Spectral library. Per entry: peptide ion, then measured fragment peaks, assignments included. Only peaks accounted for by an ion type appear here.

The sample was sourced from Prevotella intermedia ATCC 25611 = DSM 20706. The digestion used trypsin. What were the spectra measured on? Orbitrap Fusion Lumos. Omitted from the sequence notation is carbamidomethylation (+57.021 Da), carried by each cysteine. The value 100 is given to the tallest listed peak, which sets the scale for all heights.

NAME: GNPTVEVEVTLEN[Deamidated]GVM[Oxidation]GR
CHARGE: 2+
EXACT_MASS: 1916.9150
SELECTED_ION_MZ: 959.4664
Ion m/z & height & annotation \\
172.0714 & 21 & b2 \\
175.1185 & 18 & y1 \\
232.1400 & 19 & y2 \\
280.1654 & 46 & int. PTV-H2O \\
298.1761 & 15 & int. PTV \\
328.1870 & 15 & int. VEV \\
352.1616 & 82 & b4-H2O \\
353.1454 & 19 & b4-NH3 \\
370.1727 & 17 & b4 \\
379.1758 & 10 & y3 \\
427.2187 & 71 & int. PTVE \\
451.2302 & 47 & b5-H2O \\
452.2156 & 17 & b5-NH3 \\
457.2301 & 10 & int. VEVE \\
469.2413 & 12 & b5 \\
471.2678 & 80 & y5-CH4SO \\
526.2876 & 24 & int. PTVEV \\
535.2651 & 61 & y5 \\
581.2573 & 19 & b6-NH3 \\
586.2950 & 25 & y6-CH4SO \\
598.2849 & 17 & b6 \\
650.2953 & 18 & y6 \\
655.3309 & 21 & int. PTVEVE \\
697.3464 & 12 & b7 \\
715.3386 & 26 & y7-CH4SO \\
779.3357 & 25 & y7 \\
828.4234 & 28 & y8-CH4SO \\
892.4222 & 25 & y8 \\
929.4721 & 74 & y9-CH4SO \\
993.4695 & 57 & y9 \\
1028.5400 & 60 & y10-CH4SO \\
1092.5365 & 49 & y10 \\
1157.5818 & 89 & y11-CH4SO \\
1221.5829 & 61 & y11 \\
1256.6512 & 62 & y12-CH4SO \\
1320.6493 & 36 & y12 \\
1385.6930 & 100 & y13-CH4SO \\
1432.6840 & 10 & y13-NH3 \\
1449.6936 & 49 & y13 \\
1484.7637 & 21 & y14-CH4SO \\
1485.7615 & 26 & y14-CH4SO 13C \\
1548.7545 & 17 & y14 \\
1585.7980 & 12 & y15-CH4SO \\
Confidence: 99%

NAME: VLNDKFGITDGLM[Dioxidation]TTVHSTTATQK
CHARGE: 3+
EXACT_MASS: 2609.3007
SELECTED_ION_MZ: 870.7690
Ion m/z & height & annotation \\
110.0709 & 27 & immonium H \\
129.1019 & 84 & y1-H2O \\
130.0858 & 19 & y1-NH3 \\
147.1124 & 32 & y1 \\
185.1644 & 96 & a2 \\
213.1594 & 63 & b2 \\
228.1338 & 9 & int. LN \\
230.0768 & 14 & int. ND \\
230.1132 & 12 & int. TQ \\
244.1288 & 17 & int. DK \\
257.1606 & 19 & y2-H2O \\
258.1445 & 35 & y2-NH3 \\
274.1031 & 11 & int. TDG \\
275.1711 & 21 & y2 \\
327.2024 & 19 & b3 \\
343.1609 & 19 & int. LND \\
358.1719 & 23 & int. NDK \\
376.2187 & 29 & y3 \\
387.1870 & 9 & int. GITD \\
437.2244 & 25 & y8^2 \\
442.2292 & 30 & b4 \\
447.2555 & 16 & y4 \\
505.2403 & 13 & int. NDKF \\
548.3037 & 17 & y5 \\
570.3239 & 14 & b5 \\
580.7997 & 9 & b11^2 \\
649.3510 & 27 & y6 \\
699.3816 & 20 & b6-H2O \\
717.3917 & 40 & b6 \\
736.3821 & 76 & y7 \\
754.3728 & 23 & y14^2 \\
774.4131 & 16 & b7 \\
800.0549 & 14 & y22^3 \\
811.8889 & 11 & y15^2 \\
853.4080 & 11 & y16-H2O^2 \\
855.4300 & 16 & y8-H2O \\
862.4102 & 32 & y16^2 \\
864.7672 & 10 & precursor-H2O^3 \\
873.4408 & 100 & y8 \\
887.4974 & 22 & b8 \\
938.4616 & 12 & y18-H2O^2 \\
947.4635 & 36 & y18^2 \\
972.5076 & 31 & y9 \\
1020.9967 & 29 & y19^2 \\
1073.5514 & 27 & y10 \\
1103.5695 & 13 & b10 \\
1160.5859 & 19 & b11 \\
1174.6024 & 26 & y11 \\
1199.5765 & 10 & y22^2 \\
1337.6317 & 27 & y12 \\
1507.7371 & 16 & y14 \\
1622.7662 & 11 & y15 \\
1723.8146 & 10 & y16 \\
Confidence: 90%